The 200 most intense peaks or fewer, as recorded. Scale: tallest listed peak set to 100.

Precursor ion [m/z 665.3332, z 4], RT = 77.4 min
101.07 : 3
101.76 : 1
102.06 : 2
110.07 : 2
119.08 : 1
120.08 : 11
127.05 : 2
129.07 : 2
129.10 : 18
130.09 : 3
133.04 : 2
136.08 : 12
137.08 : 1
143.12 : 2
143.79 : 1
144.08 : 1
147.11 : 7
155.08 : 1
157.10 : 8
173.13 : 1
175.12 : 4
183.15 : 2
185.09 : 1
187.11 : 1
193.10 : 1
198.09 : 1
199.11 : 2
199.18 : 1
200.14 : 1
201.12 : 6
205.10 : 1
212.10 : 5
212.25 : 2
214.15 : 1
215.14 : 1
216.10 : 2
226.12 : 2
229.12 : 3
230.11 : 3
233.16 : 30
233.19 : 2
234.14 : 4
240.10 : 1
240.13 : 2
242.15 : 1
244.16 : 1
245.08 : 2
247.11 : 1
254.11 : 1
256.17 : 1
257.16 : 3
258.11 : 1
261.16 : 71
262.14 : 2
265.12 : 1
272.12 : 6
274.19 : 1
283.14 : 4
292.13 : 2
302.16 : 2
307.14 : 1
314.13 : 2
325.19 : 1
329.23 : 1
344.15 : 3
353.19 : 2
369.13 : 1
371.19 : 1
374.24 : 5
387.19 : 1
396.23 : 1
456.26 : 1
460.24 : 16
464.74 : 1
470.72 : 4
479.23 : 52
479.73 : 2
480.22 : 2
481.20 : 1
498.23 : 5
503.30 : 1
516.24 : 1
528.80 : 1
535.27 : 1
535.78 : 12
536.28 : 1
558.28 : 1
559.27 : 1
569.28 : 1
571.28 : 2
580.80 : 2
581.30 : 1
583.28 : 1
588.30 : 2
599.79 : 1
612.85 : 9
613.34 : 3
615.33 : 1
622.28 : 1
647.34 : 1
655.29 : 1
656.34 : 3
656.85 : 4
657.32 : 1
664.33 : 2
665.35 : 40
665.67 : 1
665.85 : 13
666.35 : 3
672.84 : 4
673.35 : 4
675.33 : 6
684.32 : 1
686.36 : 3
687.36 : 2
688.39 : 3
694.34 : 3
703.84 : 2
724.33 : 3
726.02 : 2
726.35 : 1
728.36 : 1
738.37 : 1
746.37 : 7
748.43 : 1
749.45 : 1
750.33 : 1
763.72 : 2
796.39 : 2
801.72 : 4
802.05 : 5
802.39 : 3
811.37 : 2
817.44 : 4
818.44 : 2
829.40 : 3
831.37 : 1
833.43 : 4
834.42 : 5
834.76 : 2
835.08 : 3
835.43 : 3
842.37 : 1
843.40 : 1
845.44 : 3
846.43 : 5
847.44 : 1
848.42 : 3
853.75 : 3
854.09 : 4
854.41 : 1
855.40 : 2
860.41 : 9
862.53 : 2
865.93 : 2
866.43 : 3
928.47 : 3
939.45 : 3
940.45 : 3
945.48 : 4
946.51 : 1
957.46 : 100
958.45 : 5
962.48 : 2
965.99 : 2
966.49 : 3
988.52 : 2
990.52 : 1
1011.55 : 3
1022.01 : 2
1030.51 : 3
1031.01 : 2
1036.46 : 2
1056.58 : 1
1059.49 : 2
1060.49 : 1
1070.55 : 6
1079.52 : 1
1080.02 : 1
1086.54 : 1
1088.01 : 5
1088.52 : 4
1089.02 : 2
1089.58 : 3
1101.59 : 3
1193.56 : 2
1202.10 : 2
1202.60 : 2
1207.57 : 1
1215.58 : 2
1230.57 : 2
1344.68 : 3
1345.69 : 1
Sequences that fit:
1. VGVDLDESLKEEPSSQQEANKLDK - 99%
Molecular formula: C111H184N30O45
Error: +0.2 ppm
Matched intensity: 31%
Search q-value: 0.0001
From protein: Sodium/hydrogen exchanger 9 (Slc9a9, Q8BZ00)
Position in protein: 491-514
Residues the ladder does not order: P13-S14, S15-Q16, A19-L22
Peak labels: y1+ at 147.11; y2+ at 262.14; y6+ at 688.39; y7+ at 817.44; y8+ at 945.48; y10++ at 580.80; y12+ at 1344.68; y12++ at 672.84; y15++ at 865.93; y16+++ at 615.33; y17++ at 965.99; y18++ at 1030.51; y19++ at 1088.01; y21++ at 1202.10; y21+++ at 801.72; y23+++ at 853.75; b2+ at 157.10; b3+ at 256.17; b4+ at 371.19; b9+ at 928.47; b10+ at 1056.58; y1-NH3+ at 130.09; y8-NH3++ at 464.74; y13-H2O++ at 728.36; y17-NH3++ at 957.46; y18-NH3++ at 1022.01; y19-NH3++ at 1079.52; y21-NH3++ at 1193.56; b4-H2O+ at 353.19; b16-H2O++ at 848.42; a2+ at 129.10; int GVD at 272.12; int EPS at 314.13; int DLD at 344.15; immonium Q at 101.07; immonium E at 102.06; y10++ iso1 at 581.30; y12++ iso1 at 673.35; y21+++ iso1 at 802.05; y21+++ iso2 at 802.39; y7+ iso1 at 818.44; y23+++ iso1 at 854.09; y15++ iso1 at 866.43; y17++ iso1 at 966.49; y18++ iso1 at 1031.01; y19-NH3++ iso1 at 1080.02; y19++ iso1 at 1088.52; y19++ iso2 at 1089.02; y21++ iso1 at 1202.60; y12+ iso1 at 1345.69

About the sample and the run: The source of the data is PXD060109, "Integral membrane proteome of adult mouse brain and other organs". Derived from Mus musculus. Experimental condition: genotype: wild type; material: bladder; extract: integral membrane fraction (carbonate-extracted); time: adult. The digestion used trypsin.